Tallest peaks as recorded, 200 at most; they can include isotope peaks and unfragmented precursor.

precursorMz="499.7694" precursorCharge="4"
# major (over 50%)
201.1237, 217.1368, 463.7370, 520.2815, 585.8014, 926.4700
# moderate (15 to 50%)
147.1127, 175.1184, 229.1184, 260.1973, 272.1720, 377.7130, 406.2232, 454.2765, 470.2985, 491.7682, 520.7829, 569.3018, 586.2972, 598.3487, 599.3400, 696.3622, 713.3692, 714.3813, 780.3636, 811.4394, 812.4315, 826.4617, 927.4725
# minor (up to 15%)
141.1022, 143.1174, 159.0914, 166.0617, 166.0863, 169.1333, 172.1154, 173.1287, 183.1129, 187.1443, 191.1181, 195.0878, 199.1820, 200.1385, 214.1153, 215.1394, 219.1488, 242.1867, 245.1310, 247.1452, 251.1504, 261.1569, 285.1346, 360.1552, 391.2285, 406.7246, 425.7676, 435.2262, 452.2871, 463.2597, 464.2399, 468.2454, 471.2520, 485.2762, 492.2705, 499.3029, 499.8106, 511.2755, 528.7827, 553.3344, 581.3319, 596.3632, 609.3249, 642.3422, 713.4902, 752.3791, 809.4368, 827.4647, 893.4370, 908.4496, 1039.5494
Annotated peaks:
147.1127 y1
195.0878 int. GH
201.1237 a2
217.1368 int. LM-CO
229.1184 b2
242.1867 y2-H2O
245.1310 int. LM
251.1504 int. HI
260.1973 y2
406.2232 y6++
406.7246 y6++ M+1
452.2871 b4-H2O
454.2765 y4
463.7370 y7++
464.2399 y7++ M+1
470.2985 b4
511.2755 y8-H2O++
520.2815 y8++
520.7829 y8++ M+1
569.3018 y5
581.3319 b5-H2O
585.8014 y9++
599.3400 b5
642.3422 y10++
696.3622 b6-NH3
714.3813 b11++
809.4368 b7-NH3
811.4394 y6
826.4617 b7
827.4647 b7 M+1
908.4496 y7-H2O
926.4700 y7
927.4725 y7 M+1
1039.5494 y8
Best candidate: DLKLENLMLDK[GG]DGHIK (80%); DIKLENLMLDK[GG]DGHIK (15%)
I/L variants: identical fragment masses.
Measured neutral mass: 1995.048 Da

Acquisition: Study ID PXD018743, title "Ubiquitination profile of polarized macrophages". Origin (species): Mus musculus. Conditions of this sample: material: macrophages; treatment: lipopolysaccharide; extract: K-ε-GG ubiquitin remnant peptide enrichment. Enzyme used for proteolysis: trypsin. Instrument = Q Exactive; fragmentation = HCD.